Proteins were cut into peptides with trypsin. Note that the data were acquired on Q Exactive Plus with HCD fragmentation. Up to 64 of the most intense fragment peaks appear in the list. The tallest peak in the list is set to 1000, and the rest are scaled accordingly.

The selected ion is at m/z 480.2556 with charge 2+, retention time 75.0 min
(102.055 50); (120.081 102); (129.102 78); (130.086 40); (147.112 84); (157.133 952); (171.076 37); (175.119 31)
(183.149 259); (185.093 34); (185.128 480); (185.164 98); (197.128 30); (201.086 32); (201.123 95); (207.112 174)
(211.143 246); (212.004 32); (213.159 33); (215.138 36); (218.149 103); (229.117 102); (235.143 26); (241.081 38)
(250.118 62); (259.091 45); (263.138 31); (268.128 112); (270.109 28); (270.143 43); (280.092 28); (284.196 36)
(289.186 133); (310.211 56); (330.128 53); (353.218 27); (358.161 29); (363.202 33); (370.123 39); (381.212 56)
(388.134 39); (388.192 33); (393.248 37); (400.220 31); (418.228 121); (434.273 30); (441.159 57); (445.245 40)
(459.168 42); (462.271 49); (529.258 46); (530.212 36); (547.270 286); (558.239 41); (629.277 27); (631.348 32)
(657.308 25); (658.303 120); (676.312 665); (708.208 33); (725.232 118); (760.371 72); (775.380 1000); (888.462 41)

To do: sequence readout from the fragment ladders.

With m/z 480.2556 and charge 2+, the precursor has a neutral mass of 958.497 Da.

Beginning at water plus a proton (19.018), read the y ions from the C-terminus:
y1 147.112: +128.094 = K
y2 218.149: +71.037 = A
y3 289.186: +71.037 = A
y4 418.228: +129.042 = E
y5 547.270: +129.042 = E
y6 676.312: +129.042 = E
y7 775.380: +99.068 = V
y8 888.462: +113.082 = L/I
What remains between the final y ion and the whole peptide (MH+)? 71.04 = A

The b-ion series, read from the N-terminus, with a start of 1.007 (one proton):
b2 185.128: +184.121 = a gap, perhaps A + L/I
b3 284.196: +99.068 = V

ALVEEEAAK is the matched peptide, and its calculated mass is 958.497 Da. Note that the steps do not separate L from I.

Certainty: 99%
Peak labels:
ion	m/z
Imm-E	102.055
y1-H2O+	129.102
y1-NH3+	130.086
y1+	147.112
a2+	157.133
b2+	185.128
internal-LV-CO	185.164
internal-EA	201.086
y2-NH3+	201.123
internal-LV	213.159
y2+	218.149
internal-VE	229.117
internal-EE-H2O	241.081
internal-EE	259.091
b3+	284.196
y3+	289.186
internal-EEA	330.128
internal-VEE	358.161
internal-EEE-H2O	370.123
internal-EEE	388.134
y7++	388.192
y4-H2O+	400.220
y4+	418.228
internal-EEEA	459.168
y5-H2O+	529.258
y5+	547.270
y6-H2O+	658.303
y6+	676.312
y7+	775.380
y8+	888.462